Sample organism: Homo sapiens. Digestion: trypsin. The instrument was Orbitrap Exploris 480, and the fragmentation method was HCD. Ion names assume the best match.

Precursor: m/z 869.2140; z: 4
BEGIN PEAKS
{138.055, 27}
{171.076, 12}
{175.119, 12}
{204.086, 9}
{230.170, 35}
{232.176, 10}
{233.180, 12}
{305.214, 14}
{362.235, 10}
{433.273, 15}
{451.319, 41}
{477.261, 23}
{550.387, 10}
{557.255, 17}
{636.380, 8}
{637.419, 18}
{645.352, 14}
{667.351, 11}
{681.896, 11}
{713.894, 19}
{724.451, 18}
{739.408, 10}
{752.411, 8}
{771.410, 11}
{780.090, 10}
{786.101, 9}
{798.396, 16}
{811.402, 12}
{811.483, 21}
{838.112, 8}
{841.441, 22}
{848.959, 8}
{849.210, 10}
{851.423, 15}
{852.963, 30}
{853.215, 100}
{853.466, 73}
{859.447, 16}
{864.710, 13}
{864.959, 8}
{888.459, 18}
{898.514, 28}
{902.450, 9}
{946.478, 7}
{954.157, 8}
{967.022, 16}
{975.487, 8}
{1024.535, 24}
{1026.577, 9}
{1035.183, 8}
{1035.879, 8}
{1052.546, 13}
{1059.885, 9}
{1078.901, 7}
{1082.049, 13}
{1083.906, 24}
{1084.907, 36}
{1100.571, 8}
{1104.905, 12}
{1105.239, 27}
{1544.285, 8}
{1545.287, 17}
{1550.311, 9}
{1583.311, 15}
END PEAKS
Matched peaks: cleaved tag at 305.214, b1 at 433.273, y1 at 451.319, y2 at 550.387, y3 at 637.419, b7(2+) at 713.894, y4 at 724.451, b8(2+) at 771.410, y5 at 811.483, p-64(4+) at 853.215, p-64(4+) 13C at 853.466, b14(3+) at 859.447, p-18(4+) at 864.710, p-17(4+) at 864.959, b15(3+) at 888.459, y6 at 898.514, b17(3+) at 946.478, y12(2+) at 967.022, b18(3+) at 975.487, y13(2+) at 1024.535, y7 at 1026.577, y14(2+) at 1082.049
Hits:
- [TMTpro]-QAVEM[Oxidation]K[TMTpro]N[Deamidated]DK[TMTpro]SEEEQSSSSVK[TMTpro] | very likely
PTMs: a TMTpro tag on the N-terminus, oxidation on M5, a TMTpro tag on K6, deamidation on N7, a TMTpro tag on K9 and a TMTpro tag on K20
Intensity explained: 46%
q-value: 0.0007
Protein: Heterogeneous nuclear ribonucleoproteins C1/C2 (HNRNPC, P07910)
Position in protein: 224-243
Protein's organism: Homo sapiens
Observed mass: 3472.827 Da